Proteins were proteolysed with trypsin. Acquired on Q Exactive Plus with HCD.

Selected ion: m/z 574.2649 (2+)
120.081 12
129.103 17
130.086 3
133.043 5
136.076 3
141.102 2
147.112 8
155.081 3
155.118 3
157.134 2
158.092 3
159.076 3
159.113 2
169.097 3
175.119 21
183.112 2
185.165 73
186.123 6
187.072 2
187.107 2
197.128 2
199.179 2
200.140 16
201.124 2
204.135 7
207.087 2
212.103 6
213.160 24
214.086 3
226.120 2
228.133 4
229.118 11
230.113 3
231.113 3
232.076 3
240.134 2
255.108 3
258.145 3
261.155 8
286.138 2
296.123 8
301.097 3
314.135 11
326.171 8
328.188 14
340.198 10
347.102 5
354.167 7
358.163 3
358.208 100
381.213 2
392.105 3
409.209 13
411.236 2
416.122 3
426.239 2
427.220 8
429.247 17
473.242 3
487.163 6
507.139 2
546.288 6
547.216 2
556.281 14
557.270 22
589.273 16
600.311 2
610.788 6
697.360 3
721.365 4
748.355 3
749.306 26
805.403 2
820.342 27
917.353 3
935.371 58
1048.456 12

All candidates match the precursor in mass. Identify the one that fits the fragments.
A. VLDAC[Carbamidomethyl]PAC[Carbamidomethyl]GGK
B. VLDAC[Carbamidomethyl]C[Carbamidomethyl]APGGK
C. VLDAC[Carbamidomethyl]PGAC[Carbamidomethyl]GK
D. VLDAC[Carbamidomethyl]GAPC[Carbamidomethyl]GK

B = VLDAC[Carbamidomethyl]C[Carbamidomethyl]APGGK.

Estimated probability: 0.99
Matched peaks:
358.208,y4+
185.165,a2+
935.371,y9+
820.342,y8+
749.306,y7+
213.160,b2+
429.247,y5+
129.103,y1-H2O+
589.273,y6+
328.188,b3+
1048.456,y10+
229.118,int. LD
340.198,y4-H2O+
261.155,y3+
147.112,y1+
204.135,y2+
212.103,int. PGG
186.123,y2-H2O+
133.043,immonium C(cam)
347.102,int. DAC[Carbamidomethyl]
159.076,int. DA-CO
155.081,int. PG
130.086,y1-NH3+
392.105,int. AC[Carbamidomethyl]C[Carbamidomethyl]
232.076,int. AC[Carbamidomethyl]
917.353,y9-H2O+
169.097,int. AP
201.124,int. LD-CO
187.072,int. DA
141.102,int. AP-CO
187.107,y2-NH3+
381.213,b4-H2O+
226.120,int. APG